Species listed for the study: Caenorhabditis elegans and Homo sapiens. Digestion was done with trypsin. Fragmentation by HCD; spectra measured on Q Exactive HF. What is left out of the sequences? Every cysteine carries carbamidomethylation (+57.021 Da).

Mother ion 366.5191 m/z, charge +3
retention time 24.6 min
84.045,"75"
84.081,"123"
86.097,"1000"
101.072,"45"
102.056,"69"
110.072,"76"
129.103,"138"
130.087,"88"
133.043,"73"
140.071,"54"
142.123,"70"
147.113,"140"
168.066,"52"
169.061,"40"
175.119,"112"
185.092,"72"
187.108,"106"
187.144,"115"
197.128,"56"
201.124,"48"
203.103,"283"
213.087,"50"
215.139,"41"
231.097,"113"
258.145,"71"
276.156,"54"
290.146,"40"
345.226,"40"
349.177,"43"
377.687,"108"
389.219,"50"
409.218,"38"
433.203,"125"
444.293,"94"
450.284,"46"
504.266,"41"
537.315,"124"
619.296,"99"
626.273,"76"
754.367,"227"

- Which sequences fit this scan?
  LTEGCSFRK
Assignment confidence: secure

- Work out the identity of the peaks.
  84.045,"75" Imm-E-H2O
84.081,"123" Imm-K-NH3
86.097,"1000" Imm-L/I
101.072,"45" ?
102.056,"69" Imm-E
110.072,"76" ?
129.103,"138" y1-H2O
130.087,"88" y1-NH3
133.043,"73" Imm-C(cam)
140.071,"54" ?
142.123,"70" ?
147.113,"140" y1
168.066,"52" ?
169.061,"40" ?
175.119,"112" ?
185.092,"72" ?
187.108,"106" ?
187.144,"115" a2
197.128,"56" b2-H2O
201.124,"48" ?
203.103,"283" TE-CO internal
213.087,"50" TE-H2O internal
215.139,"41" b2
231.097,"113" TE internal
258.145,"71" ?
276.156,"54" ?
290.146,"40" ?
345.226,"40" ?
349.177,"43" y5++
377.687,"108" y6++
389.219,"50" ?
409.218,"38" ?
433.203,"125" y7-H2O++
444.293,"94" ?
450.284,"46" y3
504.266,"41" ?
537.315,"124" y4
619.296,"99" ?
626.273,"76" ?
754.367,"227" y6

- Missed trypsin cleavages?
  After R8; 1 in total.

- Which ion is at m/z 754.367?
  The identity of the m/z 754.367 peak is y6: the last 6 residues (GCSFRK), charge 1+.

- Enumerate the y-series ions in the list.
  y1, y3, y4, y5 and y6.